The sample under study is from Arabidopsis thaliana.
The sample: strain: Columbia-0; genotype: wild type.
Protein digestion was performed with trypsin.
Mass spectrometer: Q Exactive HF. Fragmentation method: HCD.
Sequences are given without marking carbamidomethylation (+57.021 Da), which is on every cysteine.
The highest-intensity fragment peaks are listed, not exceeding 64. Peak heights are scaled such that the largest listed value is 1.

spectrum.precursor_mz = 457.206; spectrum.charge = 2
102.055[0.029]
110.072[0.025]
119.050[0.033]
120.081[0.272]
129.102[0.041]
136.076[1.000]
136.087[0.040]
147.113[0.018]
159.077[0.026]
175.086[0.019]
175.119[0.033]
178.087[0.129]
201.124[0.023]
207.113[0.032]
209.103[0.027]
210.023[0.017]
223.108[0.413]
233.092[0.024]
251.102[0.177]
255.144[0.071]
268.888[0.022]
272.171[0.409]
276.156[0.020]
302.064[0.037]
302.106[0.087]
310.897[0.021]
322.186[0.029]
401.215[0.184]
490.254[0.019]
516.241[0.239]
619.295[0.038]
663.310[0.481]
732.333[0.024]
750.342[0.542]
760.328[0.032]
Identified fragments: 175.119: y1 +R, 272.171: y2 +P, 401.215: y3 +E, 516.241: y4 +D, 663.310: y5 +F, 750.342: y6 +S, 251.102: b2 +YS, 255.144: y2-NH3, 732.333: y6-H2O, 233.092: b2-H2O, 223.108: a2, 102.055: imm E, 120.081: imm F, 136.076: imm Y
Putative peptide: YSFDEPR, 0.99
PTMs: none
Calculated mass: 912.3977 Da
Matched intensity: 84%
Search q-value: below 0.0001
Neutral mass: 912.397 Da
Residues whose order the peaks leave open: none